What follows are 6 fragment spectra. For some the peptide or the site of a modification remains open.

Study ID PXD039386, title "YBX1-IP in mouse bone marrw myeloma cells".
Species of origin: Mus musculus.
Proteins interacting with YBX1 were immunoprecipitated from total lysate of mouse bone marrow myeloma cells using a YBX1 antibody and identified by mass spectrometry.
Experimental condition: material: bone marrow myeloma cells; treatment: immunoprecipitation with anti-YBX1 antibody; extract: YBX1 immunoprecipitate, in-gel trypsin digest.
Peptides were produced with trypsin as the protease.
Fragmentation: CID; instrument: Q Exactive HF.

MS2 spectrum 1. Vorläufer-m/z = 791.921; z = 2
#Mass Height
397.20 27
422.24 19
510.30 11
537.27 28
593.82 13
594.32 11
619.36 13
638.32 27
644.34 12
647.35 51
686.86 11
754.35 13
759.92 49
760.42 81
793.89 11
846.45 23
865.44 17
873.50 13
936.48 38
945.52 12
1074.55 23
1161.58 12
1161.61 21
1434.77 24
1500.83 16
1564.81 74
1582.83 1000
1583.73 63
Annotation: 422.24 (y3), 537.27 (y4), 638.32 (y5), 865.44 (y7), 936.48 (y8), 593.82 (y10++), 644.34 (y11++), 397.20 (b4), 510.30 (b5), 647.35 (b6), 846.45 (b8), 945.52 (b9), 1161.58 (b11), 619.36 (a6), 759.92 (p-CH4SO++), 1582.83 (p), 760.42 (p-CH4SO++ M+1)
Peptide matches:
  (pyro)-QIATLHAQVTDM(ox)KK (prob. 99%)
Formula: C68H115N19O22S | Theoretical neutral mass: 1581.8185 Da | Backbone bonds with an ion: 9 of 13 | Protein's organism: Mus musculus | Precursor neutral mass: 1581.827 Da

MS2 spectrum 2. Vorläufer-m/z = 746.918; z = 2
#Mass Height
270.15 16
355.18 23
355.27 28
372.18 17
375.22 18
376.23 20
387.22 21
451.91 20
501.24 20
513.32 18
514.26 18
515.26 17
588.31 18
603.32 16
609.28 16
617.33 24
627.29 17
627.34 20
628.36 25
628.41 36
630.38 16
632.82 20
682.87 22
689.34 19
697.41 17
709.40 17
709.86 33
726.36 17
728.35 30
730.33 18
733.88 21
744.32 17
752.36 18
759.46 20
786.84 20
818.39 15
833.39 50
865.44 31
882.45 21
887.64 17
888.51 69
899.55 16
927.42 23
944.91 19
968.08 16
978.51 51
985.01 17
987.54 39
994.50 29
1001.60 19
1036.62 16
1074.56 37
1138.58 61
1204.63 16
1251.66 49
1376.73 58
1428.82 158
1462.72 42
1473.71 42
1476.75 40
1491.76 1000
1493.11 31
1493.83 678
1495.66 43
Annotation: 375.22 (y3), 752.36 (y6), 865.44 (y7), 1138.58 (y10), 1251.66 (y11), 682.87 (y12++), 355.27 (b3), 628.41 (b6), 617.33 (b11++), 987.54 (y9-CH4SO)
Peptide matches:
  KIISSVIM(ox)TEDIK (prob. 90%)
Formula: C65H117N15O22S | Theoretical neutral mass: 1491.8218 Da | Backbone bonds with an ion: 7 of 12 | Protein's organism: Mus musculus | Precursor neutral mass: 1491.821 Da

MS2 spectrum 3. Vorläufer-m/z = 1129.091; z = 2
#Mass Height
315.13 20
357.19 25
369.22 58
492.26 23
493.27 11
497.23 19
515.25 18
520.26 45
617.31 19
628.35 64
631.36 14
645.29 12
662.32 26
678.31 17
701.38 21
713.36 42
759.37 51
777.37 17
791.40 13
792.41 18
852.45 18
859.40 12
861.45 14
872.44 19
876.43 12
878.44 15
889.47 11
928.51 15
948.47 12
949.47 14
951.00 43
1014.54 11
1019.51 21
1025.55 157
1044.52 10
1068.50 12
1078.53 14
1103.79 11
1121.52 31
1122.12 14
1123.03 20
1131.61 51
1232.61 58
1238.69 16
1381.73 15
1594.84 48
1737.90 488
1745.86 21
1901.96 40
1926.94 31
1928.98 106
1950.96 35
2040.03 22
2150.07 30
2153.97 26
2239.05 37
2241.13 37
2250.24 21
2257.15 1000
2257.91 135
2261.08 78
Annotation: 369.22 (y3), 631.36 (y5), 928.51 (y8), 1025.55 (y9), 1737.90 (y16), 357.19 (b3), 520.26 (b4), 617.31 (b5), 948.47 (b8), 1019.51 (b9), 1232.61 (b11), 859.40 (b7-H2O), 2257.15 (p), 949.47 (b8 M+1)
Peptide matches:
  LGWYPPYAANVPPEAYVPPR (prob. 90%)
Formula: C110H153N25O27 | Theoretical neutral mass: 2256.1368 Da | Backbone bonds with an ion: 9 of 19 | Protein's organism: Mus musculus | Precursor neutral mass: 2256.167 Da

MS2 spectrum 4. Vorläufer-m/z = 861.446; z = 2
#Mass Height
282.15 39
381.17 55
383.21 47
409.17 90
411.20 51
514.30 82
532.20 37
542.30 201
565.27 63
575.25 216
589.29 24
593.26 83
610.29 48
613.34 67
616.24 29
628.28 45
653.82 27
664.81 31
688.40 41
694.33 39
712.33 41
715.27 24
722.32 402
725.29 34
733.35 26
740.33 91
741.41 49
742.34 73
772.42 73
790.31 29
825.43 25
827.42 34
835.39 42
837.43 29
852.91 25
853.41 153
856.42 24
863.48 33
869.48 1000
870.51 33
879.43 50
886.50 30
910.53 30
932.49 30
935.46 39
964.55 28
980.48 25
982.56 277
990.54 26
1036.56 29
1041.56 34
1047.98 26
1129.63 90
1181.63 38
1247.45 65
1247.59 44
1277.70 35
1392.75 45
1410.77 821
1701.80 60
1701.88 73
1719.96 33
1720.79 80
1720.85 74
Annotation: 772.42 (y7), 869.48 (y8), 982.56 (y9), 1129.63 (y10), 1410.77 (y13), 741.41 (y14++), 409.17 (b4), 593.26 (b6), 740.33 (b7), 853.41 (b8), 1247.59 (b12), 964.55 (y9-H2O), 1392.75 (y13-H2O), 575.25 (b6-H2O), 722.32 (b7-H2O), 712.33 (a7), 282.15 (int. PPS), 542.30 (int. PPSFL), 610.29 (int. PPEASQ)
Peptide matches:
  (pyro)-QEAPPSFLPPEASQLK (prob. 99%)
Formula: C79H120N18O25 | Theoretical neutral mass: 1720.8672 Da | Backbone bonds with an ion: 8 of 15 | Protein's organism: Mus musculus | Precursor neutral mass: 1720.877 Da

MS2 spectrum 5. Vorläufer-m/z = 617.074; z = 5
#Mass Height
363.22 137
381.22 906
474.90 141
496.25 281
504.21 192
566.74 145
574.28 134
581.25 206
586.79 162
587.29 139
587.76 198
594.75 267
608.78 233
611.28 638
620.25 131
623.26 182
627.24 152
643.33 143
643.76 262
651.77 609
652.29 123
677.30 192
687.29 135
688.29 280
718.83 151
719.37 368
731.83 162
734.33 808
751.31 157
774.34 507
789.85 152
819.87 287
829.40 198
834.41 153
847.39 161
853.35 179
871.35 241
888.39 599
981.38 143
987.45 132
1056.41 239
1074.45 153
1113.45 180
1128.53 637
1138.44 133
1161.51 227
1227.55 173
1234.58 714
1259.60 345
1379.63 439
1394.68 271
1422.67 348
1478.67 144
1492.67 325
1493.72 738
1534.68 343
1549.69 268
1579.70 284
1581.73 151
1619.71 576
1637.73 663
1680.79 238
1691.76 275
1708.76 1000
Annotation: 381.22 (y3), 496.25 (y4), 611.28 (y5), 774.34 (y6), 888.39 (y7), 1074.45 (y9), 594.75 (y11++), 623.26 (y12++), 651.77 (y13++), 687.29 (y14++), 751.31 (y16++), 829.40 (b8), 1379.63 (b15), 718.83 (b16++), 1637.73 (b19), 1708.76 (b20), 363.22 (y3-H2O), 871.35 (y7-NH3), 1113.45 (y10-H2O), 1619.71 (b19-H2O), 1691.76 (b20-NH3)
Peptide matches:
  LKTENAGDQHGGGGGGGSGAAGGGGGENYDDPHK (prob. 90%)
Formula: C123H185N43O51 | Theoretical neutral mass: 3080.3205 Da | Backbone bonds with an ion: 15 of 33 | Protein's organism: Mus musculus | Precursor neutral mass: 3080.334 Da

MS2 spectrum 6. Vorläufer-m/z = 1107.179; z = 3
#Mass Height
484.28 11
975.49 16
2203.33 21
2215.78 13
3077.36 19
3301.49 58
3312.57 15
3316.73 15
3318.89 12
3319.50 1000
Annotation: 975.49 (y9), 3077.36 (y26), 484.28 (b4), 3319.50 (p)
Peptide matches:
  ELLQEEEEEEEEEDILSRDPSPEPPSHK (prob. 60%)
Precursor neutral mass: 3318.515 Da